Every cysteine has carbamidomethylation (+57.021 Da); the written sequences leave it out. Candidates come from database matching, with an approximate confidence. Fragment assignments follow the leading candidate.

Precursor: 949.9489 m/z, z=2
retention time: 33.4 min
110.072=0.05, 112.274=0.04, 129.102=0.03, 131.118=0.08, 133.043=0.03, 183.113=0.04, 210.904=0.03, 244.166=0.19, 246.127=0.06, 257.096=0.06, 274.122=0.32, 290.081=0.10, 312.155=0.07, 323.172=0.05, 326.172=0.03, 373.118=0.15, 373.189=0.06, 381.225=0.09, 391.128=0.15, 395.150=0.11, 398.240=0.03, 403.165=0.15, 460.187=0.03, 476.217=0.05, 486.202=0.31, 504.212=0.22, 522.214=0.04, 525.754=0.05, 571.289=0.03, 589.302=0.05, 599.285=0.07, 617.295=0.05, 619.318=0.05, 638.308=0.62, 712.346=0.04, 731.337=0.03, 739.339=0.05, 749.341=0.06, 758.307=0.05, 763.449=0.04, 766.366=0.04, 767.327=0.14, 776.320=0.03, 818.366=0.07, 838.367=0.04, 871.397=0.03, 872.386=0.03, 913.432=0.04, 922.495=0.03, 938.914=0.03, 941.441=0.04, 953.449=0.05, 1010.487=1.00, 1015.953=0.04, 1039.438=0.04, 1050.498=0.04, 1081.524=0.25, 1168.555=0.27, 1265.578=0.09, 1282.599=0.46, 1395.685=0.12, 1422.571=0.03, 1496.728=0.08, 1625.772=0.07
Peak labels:
mz,ion
110.072,imm. H
129.102,y1-H2O
133.043,imm. C(cam)
244.166,y2
246.127,a2
274.122,b2
290.081,internal CE
373.118,internal CET-H2O
373.189,internal PFQ
381.225,y3
391.128,internal CET
395.150,internal PCH
403.165,b3
476.217,a4
486.202,b4-H2O
504.212,b4
589.302,a5
599.285,b5-H2O
617.295,b5
638.308,y5
731.337,b6
749.341,y6-NH3
766.366,y6
767.327,internal PFQPCH
818.366,b7
871.397,b8-H2O
872.386,b8-NH3
913.432,y7
941.441,p-NH3 2+
1010.487,y8
1081.524,y9
1168.555,y10
1265.578,y11-NH3
1282.599,y11
1395.685,y12
1496.728,y13
1625.772,y14
Call: ICETINSAPFQPCHPK (firm)
Molecular formula: C82H127N23O25S2
Precursor error: +0.9 ppm
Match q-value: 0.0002
Measured neutral mass: 1897.883 Da
Order taken from the database: I1-C2, P12-C13, P15-K16

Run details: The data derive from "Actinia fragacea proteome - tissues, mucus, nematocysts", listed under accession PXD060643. Material from Actinia fragacea was analysed. The sample: extract: SDT buffer protein extract, trypsin digest. Peptides were produced with trypsin as the protease. Acquisition details: instrument Q Exactive HF, fragmentation HCD.